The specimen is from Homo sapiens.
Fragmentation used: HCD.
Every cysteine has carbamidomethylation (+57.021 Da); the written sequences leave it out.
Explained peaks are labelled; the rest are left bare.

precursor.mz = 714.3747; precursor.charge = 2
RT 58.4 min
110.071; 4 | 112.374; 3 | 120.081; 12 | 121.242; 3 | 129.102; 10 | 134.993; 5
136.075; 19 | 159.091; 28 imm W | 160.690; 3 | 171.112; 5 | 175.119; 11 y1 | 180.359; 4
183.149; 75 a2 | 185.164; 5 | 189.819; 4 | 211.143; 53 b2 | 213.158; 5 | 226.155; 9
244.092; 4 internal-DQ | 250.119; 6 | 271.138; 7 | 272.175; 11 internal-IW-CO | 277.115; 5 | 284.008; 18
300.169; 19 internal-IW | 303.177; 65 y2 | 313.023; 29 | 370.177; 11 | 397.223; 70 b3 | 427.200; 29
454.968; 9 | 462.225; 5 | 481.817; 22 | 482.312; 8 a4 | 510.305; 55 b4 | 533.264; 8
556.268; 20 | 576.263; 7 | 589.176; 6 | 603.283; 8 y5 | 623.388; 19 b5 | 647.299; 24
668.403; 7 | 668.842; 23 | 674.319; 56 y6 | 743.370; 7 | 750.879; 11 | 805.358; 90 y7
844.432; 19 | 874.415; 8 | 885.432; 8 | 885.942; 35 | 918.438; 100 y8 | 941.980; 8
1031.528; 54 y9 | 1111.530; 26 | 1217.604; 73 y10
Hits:
- PIWLLMANADQR 99%
PTMs: none
Chemical formula: C64H102N18O17S
Monoisotopic mass: 1426.7391 Da
Error: -3.0 ppm
Intensity explained: 64%
Source protein: Period circadian protein homolog 1 (PER1, O15534)
Position in protein: 1129-1140
Taxon: Homo sapiens
Stretches of unproven order: P1-I2, N8-D10